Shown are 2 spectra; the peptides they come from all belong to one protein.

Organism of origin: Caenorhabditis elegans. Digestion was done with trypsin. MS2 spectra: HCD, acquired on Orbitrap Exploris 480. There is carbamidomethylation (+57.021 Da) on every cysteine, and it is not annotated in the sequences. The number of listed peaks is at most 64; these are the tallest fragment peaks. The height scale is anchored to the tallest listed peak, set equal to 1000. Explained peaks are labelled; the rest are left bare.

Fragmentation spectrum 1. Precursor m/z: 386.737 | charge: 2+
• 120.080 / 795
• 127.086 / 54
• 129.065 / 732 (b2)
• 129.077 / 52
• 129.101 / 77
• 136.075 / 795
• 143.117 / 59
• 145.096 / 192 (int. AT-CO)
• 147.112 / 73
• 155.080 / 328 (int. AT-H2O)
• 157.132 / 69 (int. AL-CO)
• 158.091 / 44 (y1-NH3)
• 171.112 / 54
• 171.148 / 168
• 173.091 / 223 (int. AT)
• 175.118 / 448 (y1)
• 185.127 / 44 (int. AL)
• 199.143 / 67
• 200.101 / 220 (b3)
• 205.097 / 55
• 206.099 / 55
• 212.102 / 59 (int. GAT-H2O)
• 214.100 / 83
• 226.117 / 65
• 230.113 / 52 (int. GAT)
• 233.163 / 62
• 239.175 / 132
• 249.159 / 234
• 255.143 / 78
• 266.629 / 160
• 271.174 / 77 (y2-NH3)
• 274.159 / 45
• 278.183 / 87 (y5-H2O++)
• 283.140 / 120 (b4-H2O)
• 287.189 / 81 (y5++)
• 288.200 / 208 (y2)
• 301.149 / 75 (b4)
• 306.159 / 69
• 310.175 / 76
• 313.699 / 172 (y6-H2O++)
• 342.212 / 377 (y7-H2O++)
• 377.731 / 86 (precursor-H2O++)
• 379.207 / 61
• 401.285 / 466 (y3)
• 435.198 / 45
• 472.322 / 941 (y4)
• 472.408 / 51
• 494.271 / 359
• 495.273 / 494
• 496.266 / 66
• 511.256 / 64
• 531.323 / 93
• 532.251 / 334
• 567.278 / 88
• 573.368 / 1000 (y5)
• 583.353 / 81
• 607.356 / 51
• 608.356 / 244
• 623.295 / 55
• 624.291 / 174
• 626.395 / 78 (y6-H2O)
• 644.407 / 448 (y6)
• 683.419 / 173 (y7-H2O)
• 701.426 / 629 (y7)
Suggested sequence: AGATALLR
Confidence: confident

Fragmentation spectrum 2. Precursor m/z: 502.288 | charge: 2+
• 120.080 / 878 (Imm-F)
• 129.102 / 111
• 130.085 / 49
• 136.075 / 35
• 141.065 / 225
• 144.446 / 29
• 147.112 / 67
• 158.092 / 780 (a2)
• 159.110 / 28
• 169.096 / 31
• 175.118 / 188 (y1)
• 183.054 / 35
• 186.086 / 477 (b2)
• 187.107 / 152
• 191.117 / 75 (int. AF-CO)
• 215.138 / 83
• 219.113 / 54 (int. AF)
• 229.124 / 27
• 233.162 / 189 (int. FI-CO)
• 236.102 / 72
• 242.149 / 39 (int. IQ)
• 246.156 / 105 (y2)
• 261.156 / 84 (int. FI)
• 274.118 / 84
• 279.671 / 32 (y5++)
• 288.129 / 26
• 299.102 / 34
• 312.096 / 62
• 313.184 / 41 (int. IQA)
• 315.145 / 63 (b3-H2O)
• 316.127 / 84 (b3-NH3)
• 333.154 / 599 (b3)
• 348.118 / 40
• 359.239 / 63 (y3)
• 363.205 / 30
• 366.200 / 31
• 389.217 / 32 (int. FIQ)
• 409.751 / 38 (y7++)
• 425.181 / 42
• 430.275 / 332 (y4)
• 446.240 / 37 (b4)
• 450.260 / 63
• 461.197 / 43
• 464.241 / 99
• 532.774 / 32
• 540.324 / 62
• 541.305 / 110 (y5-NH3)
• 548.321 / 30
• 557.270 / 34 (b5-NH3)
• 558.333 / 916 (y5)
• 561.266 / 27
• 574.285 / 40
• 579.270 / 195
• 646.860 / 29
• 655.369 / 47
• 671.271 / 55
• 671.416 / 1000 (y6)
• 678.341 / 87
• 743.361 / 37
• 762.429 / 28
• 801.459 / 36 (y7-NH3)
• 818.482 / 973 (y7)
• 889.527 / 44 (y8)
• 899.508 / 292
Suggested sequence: NAFIQALAR
Confidence: confident

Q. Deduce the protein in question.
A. SEC7 domain-containing protein (agef-1, G5EFH7).